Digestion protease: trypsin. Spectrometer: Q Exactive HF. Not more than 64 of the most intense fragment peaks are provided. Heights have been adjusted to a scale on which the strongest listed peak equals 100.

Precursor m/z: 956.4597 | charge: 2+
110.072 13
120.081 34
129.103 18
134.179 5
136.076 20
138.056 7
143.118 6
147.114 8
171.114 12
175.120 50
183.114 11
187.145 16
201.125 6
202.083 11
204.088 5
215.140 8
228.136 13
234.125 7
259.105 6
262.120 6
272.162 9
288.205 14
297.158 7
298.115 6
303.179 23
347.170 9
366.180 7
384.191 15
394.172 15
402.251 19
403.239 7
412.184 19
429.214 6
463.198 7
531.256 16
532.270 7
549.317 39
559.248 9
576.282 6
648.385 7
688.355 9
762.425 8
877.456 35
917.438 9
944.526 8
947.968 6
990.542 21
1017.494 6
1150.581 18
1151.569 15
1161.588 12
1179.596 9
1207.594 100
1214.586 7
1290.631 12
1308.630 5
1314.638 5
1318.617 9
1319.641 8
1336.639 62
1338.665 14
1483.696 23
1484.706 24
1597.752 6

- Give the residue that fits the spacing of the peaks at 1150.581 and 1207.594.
  With a residue mass of 57.021, glycine (G) matches the gap of 57.013.

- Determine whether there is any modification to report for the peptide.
  Yes. What should be reported: carbamidomethylation on C9 and formylation on S11.

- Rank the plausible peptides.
  LGGSNFEGC[Carbamidomethyl]IS[Formyl]NVFVQR (prob. 0.90)

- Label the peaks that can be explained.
  1207.594 = y10, 1336.639 = y11, 175.120 = y1, 549.317 = y4, 877.456 = y7, 120.081 = imm. F, 1484.706 = y12 M+1, 1483.696 = y12, 303.179 = y2, 990.542 = y8, 412.184 = b5-NH3, 402.251 = y3, 1150.581 = y9, 228.136 = b3, 171.114 = b2, 202.083 = internal SN, 1318.617 = y11-H2O, 762.425 = y6, 648.385 = y5, 234.125 = internal NF-CO, 297.158 = b4-H2O, 429.214 = b5, 262.120 = internal NF, 259.105 = internal GSN, 1597.752 = y13, 143.118 = a2, 576.282 = b6

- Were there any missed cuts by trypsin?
  Zero.

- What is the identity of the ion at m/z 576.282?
  m/z 576.282 corresponds to b6, i.e. the first 6 residues (LGGSNF), charge 1+.

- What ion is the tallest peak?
  m/z 1207.594 is due to y10, that is, the last 10 residues (GCISNVFVQR), charge 1+.

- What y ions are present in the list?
  y1, y2, y3, y4, y5, y6, y7, y8, y9, y10, y11, y12 and y13.